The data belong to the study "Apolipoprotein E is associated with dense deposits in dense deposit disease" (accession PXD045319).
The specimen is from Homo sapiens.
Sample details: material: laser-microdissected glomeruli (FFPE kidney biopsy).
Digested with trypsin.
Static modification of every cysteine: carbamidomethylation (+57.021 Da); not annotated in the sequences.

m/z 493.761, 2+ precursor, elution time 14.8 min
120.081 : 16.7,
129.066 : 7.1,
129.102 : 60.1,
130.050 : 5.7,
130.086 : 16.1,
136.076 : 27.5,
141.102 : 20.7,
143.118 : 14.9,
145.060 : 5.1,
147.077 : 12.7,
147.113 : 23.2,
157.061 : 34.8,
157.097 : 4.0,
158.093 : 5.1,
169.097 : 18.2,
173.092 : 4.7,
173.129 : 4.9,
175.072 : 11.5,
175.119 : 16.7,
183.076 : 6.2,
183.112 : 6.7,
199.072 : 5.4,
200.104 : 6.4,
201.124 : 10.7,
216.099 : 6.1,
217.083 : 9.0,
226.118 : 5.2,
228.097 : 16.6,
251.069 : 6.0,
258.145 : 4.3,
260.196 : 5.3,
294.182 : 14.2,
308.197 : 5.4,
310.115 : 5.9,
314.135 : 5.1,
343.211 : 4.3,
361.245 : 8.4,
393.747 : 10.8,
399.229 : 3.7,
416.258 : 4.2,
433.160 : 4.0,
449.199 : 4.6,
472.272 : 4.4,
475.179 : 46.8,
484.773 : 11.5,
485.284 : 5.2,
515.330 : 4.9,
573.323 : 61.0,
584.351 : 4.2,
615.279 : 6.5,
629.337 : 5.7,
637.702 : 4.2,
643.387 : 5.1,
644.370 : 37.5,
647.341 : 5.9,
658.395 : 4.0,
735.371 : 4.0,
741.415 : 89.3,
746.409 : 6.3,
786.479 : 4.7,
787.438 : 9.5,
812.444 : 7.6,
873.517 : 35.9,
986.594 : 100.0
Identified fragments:
129.10 y1-H2O
130.09 y1-NH3
147.08 a2
147.11 y1
157.06 b2-H2O
175.07 b2
228.10 b3-H2O
260.20 y2
314.14 internal-PDT
361.25 y3
573.32 y5
644.37 y6
741.42 y7
812.44 y8
Call: SSAPAPDTLK
Estimated confidence: 99%
Mods: none
Matched intensity: 42%
Cleavages seen: 7 of 9
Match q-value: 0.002
Protein: Collagen alpha-4(IV) chain (COL4A4, P53420)
Neutral mass: 985.507 Da